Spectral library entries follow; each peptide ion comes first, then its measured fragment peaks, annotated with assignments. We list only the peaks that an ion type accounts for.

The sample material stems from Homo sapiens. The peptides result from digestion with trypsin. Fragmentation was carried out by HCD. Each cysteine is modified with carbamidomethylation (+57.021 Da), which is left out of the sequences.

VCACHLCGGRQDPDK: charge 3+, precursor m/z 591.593
110.071 261 imm(H)
129.102 194 y1-H2O
130.086 230 y1-NH3
133.043 130 imm(C(cam))
147.113 352 y1
204.080 108 internal CA-CO
213.087 131 internal DP
223.155 69 internal HL-CO
232.075 98 internal CA
232.111 137 a2
251.150 87 internal HL
260.105 258 b2
262.139 248 y2
298.096 119 internal CH
331.143 81 b3
341.181 89 y3-H2O
359.192 999 y3
369.133 160 internal ACH
392.105 109 internal CAC
411.180 58 internal CHL
482.217 61 internal ACHL
529.164 81 internal CACH
558.568 112 y14+++
573.272 62 y10++
600.238 57 a5
628.233 57 b5
641.801 179 y11++
707.791 268 b12++
721.816 133 y12++
757.335 273 y13++
757.836 285 y13++ iso1
828.841 70 y14-NH3++
837.350 235 y14++
872.420 104 y8
1032.451 228 y9
1145.535 130 y10
Confidence: 99%